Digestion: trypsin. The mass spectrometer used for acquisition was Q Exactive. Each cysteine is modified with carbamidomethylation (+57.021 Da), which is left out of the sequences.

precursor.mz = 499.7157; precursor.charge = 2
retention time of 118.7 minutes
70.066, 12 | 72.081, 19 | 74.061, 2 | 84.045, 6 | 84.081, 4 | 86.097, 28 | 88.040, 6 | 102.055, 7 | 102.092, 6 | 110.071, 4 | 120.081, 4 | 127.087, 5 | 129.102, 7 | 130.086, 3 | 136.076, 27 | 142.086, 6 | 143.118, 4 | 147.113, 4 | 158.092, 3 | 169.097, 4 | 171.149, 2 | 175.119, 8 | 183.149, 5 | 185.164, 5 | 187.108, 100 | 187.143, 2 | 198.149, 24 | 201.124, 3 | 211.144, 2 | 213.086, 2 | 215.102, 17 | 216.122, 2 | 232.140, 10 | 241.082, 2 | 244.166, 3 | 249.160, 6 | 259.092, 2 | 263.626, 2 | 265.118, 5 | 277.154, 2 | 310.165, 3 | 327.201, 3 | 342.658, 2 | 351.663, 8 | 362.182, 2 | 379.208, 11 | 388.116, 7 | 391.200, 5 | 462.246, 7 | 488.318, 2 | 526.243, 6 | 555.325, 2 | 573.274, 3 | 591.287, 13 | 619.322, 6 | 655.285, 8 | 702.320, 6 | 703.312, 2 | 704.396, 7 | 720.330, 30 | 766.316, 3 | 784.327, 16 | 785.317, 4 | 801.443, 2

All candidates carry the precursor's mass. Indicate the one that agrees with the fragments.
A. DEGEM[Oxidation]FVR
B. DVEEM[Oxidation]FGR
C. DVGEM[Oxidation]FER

The answer is B, DVEEM[Oxidation]FGR.

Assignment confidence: 0.99
Explained peaks:
V immonium 72.081
E-18 immonium 84.045
a1 88.040
E immonium 102.055
F immonium 120.081
y1-17 158.092
y1 175.119
a2 187.108
b2 215.102
y2 232.140
internal EE-18 241.082
internal EE 259.092
y4(2+) 263.626
y3-17 362.182
y3 379.208
y4-64 462.246
y4 526.243
y5-64 591.287
y5 655.285
y6-64 720.330
y6-18 766.316
y6 784.327